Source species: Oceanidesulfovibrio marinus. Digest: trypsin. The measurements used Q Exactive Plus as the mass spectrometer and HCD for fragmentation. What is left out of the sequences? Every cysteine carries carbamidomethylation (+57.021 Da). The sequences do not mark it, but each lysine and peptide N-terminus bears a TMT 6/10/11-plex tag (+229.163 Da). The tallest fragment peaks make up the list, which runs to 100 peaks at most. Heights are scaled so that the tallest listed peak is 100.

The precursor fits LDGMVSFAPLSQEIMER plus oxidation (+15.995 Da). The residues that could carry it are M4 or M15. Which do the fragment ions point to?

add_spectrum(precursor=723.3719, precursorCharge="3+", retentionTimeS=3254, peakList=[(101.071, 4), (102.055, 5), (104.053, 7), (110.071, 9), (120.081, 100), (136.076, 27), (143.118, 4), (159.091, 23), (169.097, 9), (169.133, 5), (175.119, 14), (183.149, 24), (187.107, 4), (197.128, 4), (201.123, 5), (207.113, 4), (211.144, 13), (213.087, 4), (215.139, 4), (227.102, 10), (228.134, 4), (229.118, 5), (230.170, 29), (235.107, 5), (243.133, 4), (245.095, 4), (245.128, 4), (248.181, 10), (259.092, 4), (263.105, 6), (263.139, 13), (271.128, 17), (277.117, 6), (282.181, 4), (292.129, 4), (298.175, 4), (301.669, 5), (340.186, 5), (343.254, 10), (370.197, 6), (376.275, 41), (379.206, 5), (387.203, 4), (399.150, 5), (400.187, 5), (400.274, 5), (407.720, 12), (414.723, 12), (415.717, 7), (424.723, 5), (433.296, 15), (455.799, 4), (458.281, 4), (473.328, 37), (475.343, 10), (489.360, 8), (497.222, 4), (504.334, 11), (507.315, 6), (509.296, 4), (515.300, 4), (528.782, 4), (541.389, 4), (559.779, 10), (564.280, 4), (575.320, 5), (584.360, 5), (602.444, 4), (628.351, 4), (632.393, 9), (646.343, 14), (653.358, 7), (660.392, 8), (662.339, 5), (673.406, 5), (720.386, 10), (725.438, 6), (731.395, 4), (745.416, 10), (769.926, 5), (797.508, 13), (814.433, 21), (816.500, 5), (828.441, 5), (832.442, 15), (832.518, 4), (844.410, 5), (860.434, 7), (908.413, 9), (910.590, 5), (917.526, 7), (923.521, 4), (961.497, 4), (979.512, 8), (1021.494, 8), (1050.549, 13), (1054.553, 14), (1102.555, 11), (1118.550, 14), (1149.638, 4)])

Placement on M15 fits b(4) at 646.343, b(6) at 832.442 and y(9) at 1118.550; placement on M4 does not. The modified residue is M15: LDGMVSFAPLSQEIM[+15.9949]ER.

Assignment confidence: firm, 99%
Assignments:
Imm-Q: 101.071
Imm-E: 102.055
Imm-M: 104.053
Imm-F: 120.081
y(1): 175.119
intact tag: 230.170
internal-APL: 282.181
internal-PLS: 298.175
b(1): 343.254
b(2): 458.281
b(3): 515.300
y(9) 2+: 559.779
y(4): 564.280
b(4): 646.343
b(5): 745.416
b(6)-H2O: 814.433
b(6): 832.442
y(7)-CH4SO: 844.410
y(7): 908.413
b(7)-H2O: 961.497
b(7): 979.512
y(8): 1021.494
b(8): 1050.549
y(9)-CH4SO: 1054.553
y(9): 1118.550